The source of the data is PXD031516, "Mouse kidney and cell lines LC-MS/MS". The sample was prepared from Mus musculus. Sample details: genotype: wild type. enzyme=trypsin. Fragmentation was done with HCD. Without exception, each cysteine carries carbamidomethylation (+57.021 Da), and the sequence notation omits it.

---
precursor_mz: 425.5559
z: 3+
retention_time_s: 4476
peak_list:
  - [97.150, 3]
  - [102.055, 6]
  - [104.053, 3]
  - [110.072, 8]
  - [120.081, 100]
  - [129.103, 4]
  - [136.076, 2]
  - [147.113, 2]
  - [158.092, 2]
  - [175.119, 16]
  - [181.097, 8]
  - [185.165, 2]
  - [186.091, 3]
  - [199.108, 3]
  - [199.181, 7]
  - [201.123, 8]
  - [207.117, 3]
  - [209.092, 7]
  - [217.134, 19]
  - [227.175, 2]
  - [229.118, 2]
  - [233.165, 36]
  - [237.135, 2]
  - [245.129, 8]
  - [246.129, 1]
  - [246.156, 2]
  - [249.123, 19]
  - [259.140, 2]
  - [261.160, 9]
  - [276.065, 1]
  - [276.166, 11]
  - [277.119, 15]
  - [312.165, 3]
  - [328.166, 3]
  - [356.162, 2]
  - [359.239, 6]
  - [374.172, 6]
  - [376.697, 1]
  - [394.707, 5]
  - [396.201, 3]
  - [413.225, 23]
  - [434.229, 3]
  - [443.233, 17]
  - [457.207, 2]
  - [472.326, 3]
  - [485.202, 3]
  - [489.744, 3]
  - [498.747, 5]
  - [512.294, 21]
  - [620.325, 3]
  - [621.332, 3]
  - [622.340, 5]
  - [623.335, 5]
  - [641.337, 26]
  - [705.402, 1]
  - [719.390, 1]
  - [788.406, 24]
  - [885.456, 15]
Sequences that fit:
  LFEPFEVHTR	almost certain, 99%
PTMs: none
Formula: C60H87N15O16
Precursor error: +0.3 ppm
Intensity explained: 83%
Protein match: Protein THEM6 (Them6, Q80ZW2)
Organism: Mus musculus
Stretches of unproven order: L1-F2
Ions assigned:
  120.081 imm(F)
  233.165 a2
  641.337 y5
  788.406 y6
  413.225 y3
  512.294 y4
  217.134 internal PF-CO
  249.123 internal FE-CO
  443.233 y7(2+)
  175.119 y1
  277.119 internal FE
  885.456 y7
  276.166 y2
  261.160 b2
  110.072 imm(H)
  201.123 internal EV-CO
  245.129 internal PF
  102.055 imm(E)
  374.172 internal FEP
  498.747 y8-H2O(2+)
  394.707 y6(2+)
  396.201 y3-NH3
  312.165 y5-H2O(2+)
  207.117 y3(2+)
  434.229 y7-H2O(2+)
  158.092 y1-NH3
  356.162 internal FEP-H2O
  229.118 internal EV
  259.140 y2-NH3
  237.135 internal VH